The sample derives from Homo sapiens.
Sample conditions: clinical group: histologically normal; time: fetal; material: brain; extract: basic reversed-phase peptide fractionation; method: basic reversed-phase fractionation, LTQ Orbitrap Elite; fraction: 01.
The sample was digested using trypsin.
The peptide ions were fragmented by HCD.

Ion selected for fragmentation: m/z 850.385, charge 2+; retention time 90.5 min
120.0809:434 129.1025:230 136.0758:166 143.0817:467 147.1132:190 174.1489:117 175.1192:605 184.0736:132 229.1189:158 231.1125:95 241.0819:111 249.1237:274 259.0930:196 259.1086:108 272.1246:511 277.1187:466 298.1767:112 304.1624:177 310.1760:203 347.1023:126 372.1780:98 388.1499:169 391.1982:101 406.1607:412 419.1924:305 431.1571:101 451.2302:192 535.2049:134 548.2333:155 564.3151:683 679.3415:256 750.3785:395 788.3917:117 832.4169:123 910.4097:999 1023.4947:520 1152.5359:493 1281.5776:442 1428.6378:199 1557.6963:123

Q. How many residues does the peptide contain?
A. Its length is 13 residues.

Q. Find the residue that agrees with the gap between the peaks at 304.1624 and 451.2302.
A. The two peaks differ by 147.0678; this matches phenylalanine (F), residue mass 147.0684.

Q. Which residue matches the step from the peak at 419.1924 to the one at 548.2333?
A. The match is glutamate (E): gap 129.0409, residue mass 129.0426.

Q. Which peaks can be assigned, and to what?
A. y1 (175.12), y2 (304.16), y3 (451.23), y4 (564.32), y5 (679.34), y6 (750.38), y7 (910.41), y8 (1023.49), y9 (1152.54), y10 (1281.58), y11 (1428.64), y12 (1557.70), b1 (143.08), b2 (272.12), b3 (419.19), b4 (548.23), a3 (391.20), internal-DL (229.12), internal-EE-H2O (241.08), internal-EF-CO (249.12), internal-EE (259.09), internal-EF-H2O (259.11), internal-EF (277.12), internal-C(cam)AD (347.10), internal-EEL (372.18), internal-EFE-H2O (388.15), internal-EFE (406.16), internal-EFEE (535.20), Imm-F (120.08)

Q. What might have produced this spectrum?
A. (carb)-VEFEELC(cam)ADLFER - firm

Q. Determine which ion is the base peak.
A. m/z 910.4097 represents y7, namely the last 7 residues (CADLFER), charge 1+.